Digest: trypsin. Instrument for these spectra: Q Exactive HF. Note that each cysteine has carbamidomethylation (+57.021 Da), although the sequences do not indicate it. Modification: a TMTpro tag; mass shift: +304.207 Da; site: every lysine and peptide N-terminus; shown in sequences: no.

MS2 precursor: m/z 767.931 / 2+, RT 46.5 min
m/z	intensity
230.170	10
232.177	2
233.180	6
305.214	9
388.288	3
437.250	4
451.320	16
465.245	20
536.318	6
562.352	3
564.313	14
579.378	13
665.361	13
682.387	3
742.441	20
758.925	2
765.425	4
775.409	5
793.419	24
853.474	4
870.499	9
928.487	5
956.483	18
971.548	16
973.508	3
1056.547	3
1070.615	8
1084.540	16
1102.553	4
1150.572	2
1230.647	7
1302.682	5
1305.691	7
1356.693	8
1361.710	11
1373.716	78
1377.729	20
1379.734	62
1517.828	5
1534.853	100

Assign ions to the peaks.
mz,ion
1534.853,precursor
793.419,b4
465.245,b1
742.441,y3
956.483,b5
451.320,y1
1084.540,b6
971.548,y5
564.313,b2
665.361,b3
579.378,y2
870.499,y4
305.214,whole tag
1070.615,y6
536.318,a2
928.487,a5
775.409,b4-H2O
765.425,a4
437.250,a1
853.474,y4-NH3
562.352,y2-NH3
1056.547,a6
758.925,precursor-H2O(2+)

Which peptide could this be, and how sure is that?
CVTQYQK, 99%

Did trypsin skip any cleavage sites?
None were missed.

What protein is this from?
Major prion protein (Prnp, P13852), residues 214 to 220.

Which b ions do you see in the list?
b1, b2, b3, b4, b5 and b6.